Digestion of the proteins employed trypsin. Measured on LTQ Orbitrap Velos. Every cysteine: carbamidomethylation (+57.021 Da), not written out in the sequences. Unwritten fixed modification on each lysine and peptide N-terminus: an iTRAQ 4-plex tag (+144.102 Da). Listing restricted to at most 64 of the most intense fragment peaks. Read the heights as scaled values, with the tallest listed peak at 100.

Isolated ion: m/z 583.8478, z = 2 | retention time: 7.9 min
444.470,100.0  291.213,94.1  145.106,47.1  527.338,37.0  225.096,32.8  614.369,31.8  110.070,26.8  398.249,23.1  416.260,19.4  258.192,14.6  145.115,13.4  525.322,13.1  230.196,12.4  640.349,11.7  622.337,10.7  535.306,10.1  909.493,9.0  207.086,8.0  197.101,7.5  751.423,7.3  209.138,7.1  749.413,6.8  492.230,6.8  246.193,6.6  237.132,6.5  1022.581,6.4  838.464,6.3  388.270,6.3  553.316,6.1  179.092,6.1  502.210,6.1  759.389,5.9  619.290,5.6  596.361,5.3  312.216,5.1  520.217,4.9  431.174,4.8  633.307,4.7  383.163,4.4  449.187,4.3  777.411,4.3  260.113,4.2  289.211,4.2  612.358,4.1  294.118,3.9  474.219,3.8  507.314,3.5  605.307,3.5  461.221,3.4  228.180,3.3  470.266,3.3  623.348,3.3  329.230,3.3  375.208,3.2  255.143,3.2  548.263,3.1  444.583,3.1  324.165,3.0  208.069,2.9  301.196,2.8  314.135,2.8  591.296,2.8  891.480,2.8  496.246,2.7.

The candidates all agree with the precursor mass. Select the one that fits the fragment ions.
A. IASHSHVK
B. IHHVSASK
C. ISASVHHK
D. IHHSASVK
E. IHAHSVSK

The answer is A. Matched ions (b and y): 12 for A, 3 for B, 5 for C, 4 for D and 3 for E.

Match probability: 0.99
Labelled peaks: 291.213 y1; 527.338 y3; 614.369 y4; 751.423 y5; 838.464 y6; 909.493 y7; 258.192 b1; 329.230 b2; 416.260 b3; 553.316 b4; 640.349 b5; 777.411 b6; 596.361 y4-H2O; 891.480 y7-H2O; 398.249 b3-H2O; 535.306 b4-H2O; 622.337 b5-H2O; 759.389 b6-H2O; 230.196 a1; 388.270 a3; 525.322 a4; 612.358 a5; 749.413 a6; 197.101 internal SH-CO; 207.086 internal SH-H2O; 209.138 internal HV-CO; 225.096 internal SH; 237.132 internal HV; 324.165 internal SHV; 383.163 internal ASHS; 449.187 internal SHSH; 461.221 internal HSHV; 110.070 imm. H; 145.106 cleaved tag; 623.348 b5-H2O iso1